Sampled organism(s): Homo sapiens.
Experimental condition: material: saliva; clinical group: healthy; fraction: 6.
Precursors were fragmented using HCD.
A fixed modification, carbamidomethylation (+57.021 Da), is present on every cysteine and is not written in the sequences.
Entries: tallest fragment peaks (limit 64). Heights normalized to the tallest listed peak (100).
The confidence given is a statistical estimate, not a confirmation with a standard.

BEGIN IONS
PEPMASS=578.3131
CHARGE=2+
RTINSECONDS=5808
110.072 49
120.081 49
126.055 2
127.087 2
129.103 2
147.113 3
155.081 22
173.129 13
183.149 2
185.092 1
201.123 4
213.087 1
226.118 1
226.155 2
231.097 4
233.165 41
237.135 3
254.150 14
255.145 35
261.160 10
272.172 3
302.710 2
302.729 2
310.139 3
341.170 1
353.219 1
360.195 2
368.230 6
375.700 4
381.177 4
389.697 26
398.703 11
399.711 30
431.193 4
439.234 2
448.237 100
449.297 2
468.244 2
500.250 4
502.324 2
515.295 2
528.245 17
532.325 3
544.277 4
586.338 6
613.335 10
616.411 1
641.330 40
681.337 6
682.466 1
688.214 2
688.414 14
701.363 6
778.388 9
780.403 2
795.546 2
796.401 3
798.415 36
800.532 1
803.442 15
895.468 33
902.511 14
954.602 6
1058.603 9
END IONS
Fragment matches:
ion	m/z
y2 +HV	255.145
y3 +I	368.230
y4 +F	515.295
y5 +A	586.338
y6 +D	701.363
y7 +P	798.415
y7++	399.711
y8 +P	895.468
y8++	448.237
b2 +FL	261.160
b6	641.330
y2-H2O	237.135
y7-H2O	780.403
y8-H2O++	439.234
a2	233.165
a6	613.335
int(PD-CO)	185.092
int(PD)	213.087
int(PPD)	310.139
int(PPDA)	381.177
int(PDAF)	431.193
int(PPDAF)	528.245
int(PDAFI)	544.277
int(PDAFIH)	681.337
Imm-H	110.072
Imm-F	120.081
Suggested sequence: FLPPDAFIHV
ID confidence: secure, 99%
Modified residues: none
Chemical formula: C58H82N12O13
Calculated mass: 1154.6124 Da
Precursor mass error: -0.7 ppm
Bond coverage: 7 of 9